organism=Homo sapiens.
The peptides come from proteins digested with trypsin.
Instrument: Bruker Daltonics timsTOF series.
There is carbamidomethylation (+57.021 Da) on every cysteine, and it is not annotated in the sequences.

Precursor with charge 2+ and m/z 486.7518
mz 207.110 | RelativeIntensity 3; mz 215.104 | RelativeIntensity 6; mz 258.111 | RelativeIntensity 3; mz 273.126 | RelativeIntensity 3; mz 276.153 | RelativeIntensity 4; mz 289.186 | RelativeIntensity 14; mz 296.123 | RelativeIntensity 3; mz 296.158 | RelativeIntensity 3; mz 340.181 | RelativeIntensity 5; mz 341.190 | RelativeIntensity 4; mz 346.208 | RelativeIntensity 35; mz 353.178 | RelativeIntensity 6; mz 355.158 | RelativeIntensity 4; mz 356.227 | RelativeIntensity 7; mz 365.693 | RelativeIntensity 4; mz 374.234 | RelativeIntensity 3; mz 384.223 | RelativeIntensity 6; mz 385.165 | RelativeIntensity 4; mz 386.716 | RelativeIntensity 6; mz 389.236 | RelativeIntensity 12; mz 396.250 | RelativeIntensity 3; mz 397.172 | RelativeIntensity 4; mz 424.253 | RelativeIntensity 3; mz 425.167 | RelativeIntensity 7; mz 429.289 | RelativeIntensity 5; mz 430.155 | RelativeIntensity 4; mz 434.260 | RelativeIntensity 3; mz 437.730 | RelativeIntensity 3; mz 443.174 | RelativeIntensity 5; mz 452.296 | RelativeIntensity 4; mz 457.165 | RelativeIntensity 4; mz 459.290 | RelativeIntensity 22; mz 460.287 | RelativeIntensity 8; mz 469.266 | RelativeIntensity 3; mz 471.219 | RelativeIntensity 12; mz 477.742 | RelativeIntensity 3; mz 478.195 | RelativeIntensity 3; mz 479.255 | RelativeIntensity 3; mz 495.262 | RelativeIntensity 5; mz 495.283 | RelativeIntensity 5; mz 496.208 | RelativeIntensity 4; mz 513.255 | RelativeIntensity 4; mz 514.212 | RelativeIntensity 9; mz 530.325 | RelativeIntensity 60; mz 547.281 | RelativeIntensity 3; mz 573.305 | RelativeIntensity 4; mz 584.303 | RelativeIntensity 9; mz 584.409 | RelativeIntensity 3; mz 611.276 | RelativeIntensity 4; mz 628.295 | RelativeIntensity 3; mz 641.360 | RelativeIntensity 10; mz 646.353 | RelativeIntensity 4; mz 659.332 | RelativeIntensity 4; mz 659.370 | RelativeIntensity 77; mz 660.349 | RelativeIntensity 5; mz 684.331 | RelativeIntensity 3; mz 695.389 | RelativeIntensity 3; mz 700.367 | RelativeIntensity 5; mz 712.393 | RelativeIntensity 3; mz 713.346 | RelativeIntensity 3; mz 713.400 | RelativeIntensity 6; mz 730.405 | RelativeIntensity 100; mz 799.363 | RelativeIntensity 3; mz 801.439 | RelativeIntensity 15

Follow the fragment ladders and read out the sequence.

Precursor record: m/z 486.7518 | charge 2+ | neutral mass 971.489 Da.

Take water plus a proton (19.018) as the start and read the y series from the C-terminus:
y? 289.186: +270.168 = a stretch of undetermined residues
y? 346.208: +57.022 = G
y? 459.290: +113.082 = L/I
y? 530.325: +71.035 = A
y? 659.370: +129.045 = E
y? 730.405: +71.035 = A
y? 801.439: +71.034 = A
The whole peptide (MH+) lies 171.06 above the last y ion, matching possibly G + N

Stepping through the b ions from the N-terminus, beginning from a proton (1.007):
b? 443.174: +442.167 = a stretch of undetermined residues
b? 514.212: +71.038 = A

These steps get as far as <gap 171.06>AAEALG<gap 270.168>, leaving the gaps open. Leu and Ile weigh the same, so both are written L.

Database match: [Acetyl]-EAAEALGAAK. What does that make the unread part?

The gap of 171.06 is [Acetyl]-E, calculated 171.053.
The gap of 270.168 is AAK, calculated 270.169.
Peptide mass: 971.492 Da (calculated).

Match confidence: good
Marked peaks:
* 215.104 = a2
* 289.186 = y3
* 296.123 = b3-H2O
* 346.208 = y4
* 425.167 = b4-H2O
* 443.174 = b4
* 459.290 = y5
* 477.742 = parent-H2O^2
* 514.212 = b5
* 530.325 = y6
* 641.360 = y7-H2O
* 659.370 = y7
* 712.393 = y8-H2O
* 730.405 = y8
* 801.439 = y9